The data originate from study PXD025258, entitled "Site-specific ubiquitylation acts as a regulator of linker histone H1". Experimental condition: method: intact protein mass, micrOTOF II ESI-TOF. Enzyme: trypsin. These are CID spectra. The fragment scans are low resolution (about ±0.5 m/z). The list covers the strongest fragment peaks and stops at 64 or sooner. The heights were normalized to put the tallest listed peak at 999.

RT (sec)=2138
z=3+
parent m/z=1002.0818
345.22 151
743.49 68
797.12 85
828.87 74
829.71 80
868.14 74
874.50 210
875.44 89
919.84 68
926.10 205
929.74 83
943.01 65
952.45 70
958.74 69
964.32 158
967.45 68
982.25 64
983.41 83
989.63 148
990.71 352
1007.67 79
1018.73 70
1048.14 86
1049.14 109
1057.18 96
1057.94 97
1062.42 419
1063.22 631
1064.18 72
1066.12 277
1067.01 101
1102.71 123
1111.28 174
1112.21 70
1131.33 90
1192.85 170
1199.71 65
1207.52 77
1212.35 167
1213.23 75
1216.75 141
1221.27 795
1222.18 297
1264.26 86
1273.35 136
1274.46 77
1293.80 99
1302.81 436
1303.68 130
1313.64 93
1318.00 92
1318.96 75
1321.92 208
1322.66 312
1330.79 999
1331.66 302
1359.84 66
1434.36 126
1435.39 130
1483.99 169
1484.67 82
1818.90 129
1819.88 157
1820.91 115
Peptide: GGDGNYGYNAATEEYGNMIDMGILDPTK with a calcium ion in place of two protons (+37.947 Da) (unlocalised)
Estimated confidence: 0.40
Other candidates: anything else (0.60)
Observed mass: 3003.224 Da
Fragment annotation: 345.22 y3, 743.49 y7, 874.50 y8, 989.63 y9, 1102.71 y10, 868.14 y15^2, 983.41 y17^2, 1018.73 y18^2, 1111.28 y20^2, 1192.85 y21^2, 1221.27 y22^2, 1302.81 y23^2, 1359.84 y24^2, 829.71 b16^2, 1066.12 b20^2, 1131.33 b21^2, 1273.35 b24^2, 1330.79 b25^2, 1293.80 y23-H2O^2, 943.01 b18-H2O^2, 1057.18 b20-H2O^2, 1207.52 b23-H2O^2, 1264.26 b24-H2O^2, 1216.75 b23^2 or y11-NH3, 875.44 y8 M+1